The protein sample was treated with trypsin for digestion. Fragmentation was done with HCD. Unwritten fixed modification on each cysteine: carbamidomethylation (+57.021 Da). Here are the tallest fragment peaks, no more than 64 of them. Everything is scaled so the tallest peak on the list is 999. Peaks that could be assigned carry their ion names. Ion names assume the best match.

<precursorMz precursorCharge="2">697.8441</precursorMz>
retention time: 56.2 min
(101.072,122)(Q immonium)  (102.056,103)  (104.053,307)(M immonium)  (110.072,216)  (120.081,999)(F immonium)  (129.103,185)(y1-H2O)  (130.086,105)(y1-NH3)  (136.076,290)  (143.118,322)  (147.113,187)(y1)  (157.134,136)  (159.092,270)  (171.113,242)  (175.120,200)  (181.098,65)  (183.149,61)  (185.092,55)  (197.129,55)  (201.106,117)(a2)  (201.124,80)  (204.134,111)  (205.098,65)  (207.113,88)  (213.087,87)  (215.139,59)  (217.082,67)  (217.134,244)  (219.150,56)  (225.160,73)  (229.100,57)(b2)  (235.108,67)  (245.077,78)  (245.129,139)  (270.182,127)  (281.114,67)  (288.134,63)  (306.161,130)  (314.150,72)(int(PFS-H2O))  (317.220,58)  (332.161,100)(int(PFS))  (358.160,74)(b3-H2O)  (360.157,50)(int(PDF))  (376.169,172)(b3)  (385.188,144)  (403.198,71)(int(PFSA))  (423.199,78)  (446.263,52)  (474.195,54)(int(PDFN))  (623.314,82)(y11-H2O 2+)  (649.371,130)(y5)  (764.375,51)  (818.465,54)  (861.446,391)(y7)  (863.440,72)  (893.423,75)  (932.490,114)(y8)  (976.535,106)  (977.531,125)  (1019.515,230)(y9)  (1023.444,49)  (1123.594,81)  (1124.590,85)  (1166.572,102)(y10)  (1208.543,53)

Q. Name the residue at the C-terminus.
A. K, that is, lysine.

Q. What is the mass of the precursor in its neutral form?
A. Neutral mass: 1393.674 Da; formula: (m/z − 1.00728) × 2.

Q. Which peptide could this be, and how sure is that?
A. {"MPFSAPDFNQLK": 0.99}
Probable second peptide in the scan: GIVFGTGLTTEIGK (2+), giving b2 171.113, y2 204.134, b3 270.182, y3 317.220, y4 446.263, y8 818.465, y10 976.535, y11 1123.594